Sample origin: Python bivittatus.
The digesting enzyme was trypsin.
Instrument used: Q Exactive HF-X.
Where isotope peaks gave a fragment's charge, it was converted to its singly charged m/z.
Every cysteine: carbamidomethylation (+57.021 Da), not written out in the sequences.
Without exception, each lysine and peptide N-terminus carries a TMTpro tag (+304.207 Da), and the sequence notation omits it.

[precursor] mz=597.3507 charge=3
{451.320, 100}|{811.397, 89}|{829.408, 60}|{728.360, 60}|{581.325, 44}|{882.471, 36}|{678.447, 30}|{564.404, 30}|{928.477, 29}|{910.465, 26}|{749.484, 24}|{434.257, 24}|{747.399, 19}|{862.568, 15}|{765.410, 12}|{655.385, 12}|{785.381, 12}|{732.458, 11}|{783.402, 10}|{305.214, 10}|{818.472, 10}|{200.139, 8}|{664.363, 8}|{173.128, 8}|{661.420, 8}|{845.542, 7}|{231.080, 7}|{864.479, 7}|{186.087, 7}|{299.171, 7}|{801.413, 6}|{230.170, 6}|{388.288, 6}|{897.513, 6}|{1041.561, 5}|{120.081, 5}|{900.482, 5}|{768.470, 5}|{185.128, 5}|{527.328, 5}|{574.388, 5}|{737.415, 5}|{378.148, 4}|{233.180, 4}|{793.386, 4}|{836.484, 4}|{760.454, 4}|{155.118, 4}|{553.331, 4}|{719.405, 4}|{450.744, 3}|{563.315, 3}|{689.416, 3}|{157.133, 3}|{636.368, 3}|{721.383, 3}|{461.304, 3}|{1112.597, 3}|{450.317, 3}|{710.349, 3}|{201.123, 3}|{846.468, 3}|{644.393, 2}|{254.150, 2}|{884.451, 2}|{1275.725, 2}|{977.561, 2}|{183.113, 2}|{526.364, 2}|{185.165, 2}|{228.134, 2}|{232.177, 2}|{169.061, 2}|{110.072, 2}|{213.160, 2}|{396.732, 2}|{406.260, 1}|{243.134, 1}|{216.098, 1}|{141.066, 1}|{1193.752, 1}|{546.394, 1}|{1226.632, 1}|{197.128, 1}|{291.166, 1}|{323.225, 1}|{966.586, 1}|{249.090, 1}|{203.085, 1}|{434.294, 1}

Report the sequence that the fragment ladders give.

The 3+ precursor at m/z 597.3507 corresponds to a neutral mass of 1789.030 Da.

Reading the y ions from the C-terminus, with water plus a proton (19.018) as the start:
y1 451.320: +432.302 = K(+304.21)
y2 564.404: +113.084 = L/I
y3 678.447: +114.043 = N
y4 749.484: +71.037 = A
y5 862.568: +113.084 = L/I
Mass difference, last y ion to MH+: 927.47 = a gap of unknown composition

Here is the b series, read from the N-terminus and starting from a proton (1.007):
b1 434.257: +433.250 = E with the terminal +304.21
b2 581.325: +147.068 = F
b3 728.360: +147.035 = M(+15.99)
b4 829.408: +101.048 = T
b5 928.477: +99.069 = V
b6 1041.561: +113.084 = L/I
b7 1112.597: +71.036 = A
b8 1226.632: +114.035 = N
Delta mass, final b ion to full peptide (MH+ minus water): 545.39 = tentatively K(+304.21) + L/I, order unknown

Match: EFM[Oxidation]TVLANIK, calculated mass 1789.030 Da. The steps do not tell L from I, so the letters chosen there are not shown by the ladders.

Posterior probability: 0.99
Fragment ions: Imm-F (120.081) | LA-28 internal (157.133) | TV-28 internal (173.128) | TV-18 internal (183.113) | LA internal (185.128) | VL-28 internal (185.165) | AN internal (186.087) | NI-28 internal (200.139) | TV internal (201.123) | VL internal (213.160) | NI internal (228.134) | M[Oxidation]T-18 internal (231.080) | M[Oxidation]T internal (249.090) | LAN internal (299.171) | whole tag (305.214) | a1 (406.260) | b1 (434.257) | y1-17 (434.294) | y1 (451.320) | y2-18 (546.394) | a2 (553.331) | b2-18 (563.315) | y2 (564.404) | b2 (581.325) | y3-17 (661.420) | b3-64 (664.363) | y3 (678.447) | b3-18 (710.349) | b3 (728.360) | y4-17 (732.458) | y4 (749.484) | b4-64 (765.410) | a4 (801.413) | b4-18 (811.397) | b4 (829.408) | y5-17 (845.542) | y5 (862.568) | b5-64 (864.479) | a5 (900.482) | b5-18 (910.465) | b5 (928.477) | b6-64 (977.561) | b6 (1041.561) | b7 (1112.597) | b8 (1226.632) | b9-64 (1275.725)